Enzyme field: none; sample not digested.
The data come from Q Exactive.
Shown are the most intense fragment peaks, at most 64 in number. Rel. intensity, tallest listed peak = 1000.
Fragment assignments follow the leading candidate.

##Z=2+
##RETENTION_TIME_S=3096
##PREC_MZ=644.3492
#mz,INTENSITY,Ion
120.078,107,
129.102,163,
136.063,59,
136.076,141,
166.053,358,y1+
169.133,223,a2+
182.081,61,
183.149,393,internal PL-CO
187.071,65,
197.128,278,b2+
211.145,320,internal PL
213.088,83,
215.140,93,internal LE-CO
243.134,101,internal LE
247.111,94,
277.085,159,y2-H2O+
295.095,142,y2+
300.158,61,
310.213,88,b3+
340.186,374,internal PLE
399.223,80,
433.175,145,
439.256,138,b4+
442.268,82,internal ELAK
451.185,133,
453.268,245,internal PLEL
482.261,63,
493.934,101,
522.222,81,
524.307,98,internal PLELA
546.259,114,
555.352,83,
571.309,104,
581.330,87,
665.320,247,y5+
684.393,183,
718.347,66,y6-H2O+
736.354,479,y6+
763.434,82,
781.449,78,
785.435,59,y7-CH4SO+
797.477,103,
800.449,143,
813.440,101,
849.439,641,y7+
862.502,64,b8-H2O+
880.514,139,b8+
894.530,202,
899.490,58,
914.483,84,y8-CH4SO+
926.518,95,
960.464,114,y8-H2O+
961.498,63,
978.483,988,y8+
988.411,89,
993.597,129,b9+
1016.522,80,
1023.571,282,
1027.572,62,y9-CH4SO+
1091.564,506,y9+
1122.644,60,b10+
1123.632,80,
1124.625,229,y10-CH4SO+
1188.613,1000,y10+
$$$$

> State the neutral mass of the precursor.
The expression (m/z − 1.00728) × 2 evaluates to 1286.684 Da.

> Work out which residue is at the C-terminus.
Methionine, M.

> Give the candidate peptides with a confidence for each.
1. VPLELAKEIEM[Oxidation] [confident]